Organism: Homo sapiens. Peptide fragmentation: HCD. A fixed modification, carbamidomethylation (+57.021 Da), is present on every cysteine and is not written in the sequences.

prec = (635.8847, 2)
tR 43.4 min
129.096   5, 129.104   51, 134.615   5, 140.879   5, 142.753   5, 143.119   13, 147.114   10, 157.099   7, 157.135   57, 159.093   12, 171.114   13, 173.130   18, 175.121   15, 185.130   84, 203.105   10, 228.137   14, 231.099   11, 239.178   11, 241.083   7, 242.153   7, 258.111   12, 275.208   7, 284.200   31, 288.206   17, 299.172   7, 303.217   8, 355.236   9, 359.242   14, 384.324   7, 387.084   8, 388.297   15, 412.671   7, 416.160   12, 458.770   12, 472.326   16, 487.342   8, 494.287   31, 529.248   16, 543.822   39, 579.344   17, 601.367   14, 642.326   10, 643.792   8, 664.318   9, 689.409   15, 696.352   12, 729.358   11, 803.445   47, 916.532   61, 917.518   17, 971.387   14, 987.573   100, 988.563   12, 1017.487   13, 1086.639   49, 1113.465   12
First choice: LAVALNWDIKK 0.99
Modifications: none; Chemical formula: C60H99N15O15; Calculated mass: 1269.7445 Da; Intensity explained: 69%; Protein: DNA fragmentation factor subunit alpha (DFFA, O00273); Location: 271-281; Protein's organism: Homo sapiens; Neutral mass: 1269.755 Da; Residues the ladder does not order: W7-D8
Assignments: 147.114 -> y1+ +K, 275.208 -> y2+ +K, 388.297 -> y3+ +I, 689.409 -> y5+ +WD, 803.445 -> y6+ +N, 916.532 -> y7+ +L, 458.770 -> y7++, 987.573 -> y8+ +A, 494.287 -> y8++, 1086.639 -> y9+ +V, 543.822 -> y9++, 579.344 -> y10++ +A, 185.130 -> b2+ +LA, 284.200 -> b3+ +V, 355.236 -> b4+ +A, 129.104 -> y1-H2O+, 157.135 -> a2+, 143.119 -> internal AV-CO, 171.114 -> internal AV, 228.137 -> internal LN, 242.153 -> internal AVA, 299.172 -> internal ALN, 416.160 -> internal NWD, 529.248 -> internal LNWD, 159.093 -> Imm-W